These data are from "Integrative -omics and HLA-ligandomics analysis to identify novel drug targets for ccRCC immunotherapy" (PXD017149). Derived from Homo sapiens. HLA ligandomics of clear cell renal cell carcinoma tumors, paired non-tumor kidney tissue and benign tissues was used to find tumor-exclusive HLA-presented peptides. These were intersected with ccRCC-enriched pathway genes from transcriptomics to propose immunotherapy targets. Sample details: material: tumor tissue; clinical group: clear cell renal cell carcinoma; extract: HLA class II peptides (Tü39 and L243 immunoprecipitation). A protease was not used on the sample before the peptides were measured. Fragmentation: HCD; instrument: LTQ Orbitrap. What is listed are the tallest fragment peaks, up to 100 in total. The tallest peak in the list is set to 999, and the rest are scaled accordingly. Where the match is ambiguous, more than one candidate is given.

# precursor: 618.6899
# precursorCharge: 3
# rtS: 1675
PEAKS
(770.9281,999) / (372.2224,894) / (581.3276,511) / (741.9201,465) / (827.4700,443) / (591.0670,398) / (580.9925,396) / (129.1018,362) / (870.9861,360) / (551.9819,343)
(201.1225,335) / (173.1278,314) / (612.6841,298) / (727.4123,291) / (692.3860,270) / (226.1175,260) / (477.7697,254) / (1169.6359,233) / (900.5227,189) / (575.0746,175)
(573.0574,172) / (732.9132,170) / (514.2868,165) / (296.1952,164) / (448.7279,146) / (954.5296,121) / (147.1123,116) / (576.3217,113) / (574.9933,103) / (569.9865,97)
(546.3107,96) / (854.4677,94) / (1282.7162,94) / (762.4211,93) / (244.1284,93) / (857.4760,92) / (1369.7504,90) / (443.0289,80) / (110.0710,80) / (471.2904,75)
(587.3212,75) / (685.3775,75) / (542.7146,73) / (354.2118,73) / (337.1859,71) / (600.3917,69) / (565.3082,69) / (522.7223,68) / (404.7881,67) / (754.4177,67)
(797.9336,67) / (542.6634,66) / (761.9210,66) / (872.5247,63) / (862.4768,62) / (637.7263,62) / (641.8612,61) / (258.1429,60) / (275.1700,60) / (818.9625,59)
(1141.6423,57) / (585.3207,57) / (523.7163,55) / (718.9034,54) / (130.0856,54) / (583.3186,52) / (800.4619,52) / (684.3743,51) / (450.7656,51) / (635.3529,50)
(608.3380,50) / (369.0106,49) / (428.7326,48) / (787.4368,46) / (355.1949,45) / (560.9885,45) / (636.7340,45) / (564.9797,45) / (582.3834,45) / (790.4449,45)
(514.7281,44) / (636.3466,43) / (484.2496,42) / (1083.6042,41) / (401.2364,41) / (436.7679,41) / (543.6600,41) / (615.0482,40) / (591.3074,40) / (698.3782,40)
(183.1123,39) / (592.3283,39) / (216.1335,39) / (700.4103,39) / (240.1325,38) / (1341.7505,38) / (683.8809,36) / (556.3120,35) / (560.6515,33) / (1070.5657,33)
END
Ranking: {"LSISGKRSAPGGGSKVPQK": 0.99}
Modifications: none; Elemental formula: C79H140N26O25; Error: -0.2 ppm; Intensity explained: 69%; Cleavages seen: 12 of 18; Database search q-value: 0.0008; Taxon: Homo sapiens
Peaks accounted for: 770.9281 = y16++, 372.2224 = y3, 581.3276 = y18+++ 13C, 741.9201 = b16++, 827.4700 = y17++, 580.9925 = y18+++, 129.1018 = y1-H2O, 870.9861 = y18++, 551.9819 = y17+++, 201.1225 = b2, 173.1278 = a2, 612.6841 = precursor-H2O+++, 727.4123 = y15++, 692.3860 = b15++, 226.1175 = internal PQ, 477.7697 = y10++, 900.5227 = b9, 732.9132 = b16-H2O++, 514.2868 = y16+++, 296.1952 = b3-H2O, 954.5296 = y10, 147.1123 = y1, 854.4677 = b18++, 762.4211 = y16-NH3++, 857.4760 = y9, 471.2904 = y4, 354.2118 = y3-H2O, 761.9210 = y16-H2O++, 872.5247 = a9, 862.4768 = y18-NH3++, 258.1429 = y2-NH3, 275.1700 = y2, 818.9625 = y17-NH3++, 718.9034 = y15-NH3++, 130.0856 = y1-NH3, 800.4619 = y8, 450.7656 = b9++, 355.1949 = y3-NH3, 790.4449 = b17++, 484.2496 = internal PGGGSK, 401.2364 = b4, 183.1123 = b2-H2O, 216.1335 = internal SK, 556.3120 = b12++